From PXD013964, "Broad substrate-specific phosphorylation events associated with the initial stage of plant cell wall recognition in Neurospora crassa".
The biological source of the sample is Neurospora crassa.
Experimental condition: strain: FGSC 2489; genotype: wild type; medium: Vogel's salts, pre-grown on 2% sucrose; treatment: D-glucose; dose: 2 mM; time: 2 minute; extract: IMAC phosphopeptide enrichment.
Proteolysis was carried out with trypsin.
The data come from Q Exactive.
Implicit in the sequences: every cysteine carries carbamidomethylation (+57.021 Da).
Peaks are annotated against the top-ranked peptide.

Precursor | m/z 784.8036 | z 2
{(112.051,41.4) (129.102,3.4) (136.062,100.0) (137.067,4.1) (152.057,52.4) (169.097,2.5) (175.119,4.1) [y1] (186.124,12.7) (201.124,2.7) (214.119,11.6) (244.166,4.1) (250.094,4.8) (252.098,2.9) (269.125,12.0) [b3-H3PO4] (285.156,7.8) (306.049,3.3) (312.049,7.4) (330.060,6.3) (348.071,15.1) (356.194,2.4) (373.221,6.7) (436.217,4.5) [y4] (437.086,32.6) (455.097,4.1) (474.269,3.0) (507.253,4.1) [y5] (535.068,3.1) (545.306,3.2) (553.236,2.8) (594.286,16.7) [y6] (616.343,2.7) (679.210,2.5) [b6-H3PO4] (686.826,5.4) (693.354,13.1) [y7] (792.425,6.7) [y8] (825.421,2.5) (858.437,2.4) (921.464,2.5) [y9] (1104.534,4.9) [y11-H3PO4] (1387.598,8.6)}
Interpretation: S[Phospho]AQS[Phospho]NEVVSASSSR
Confidence: firm
Formula: C54H95N19O31P2
Bonds covered: 7 of 13
Source protein: Chromodomain helicase (crf6-1, V5IRK0)
Organism: Neurospora crassa
Observed mass: 1567.593 Da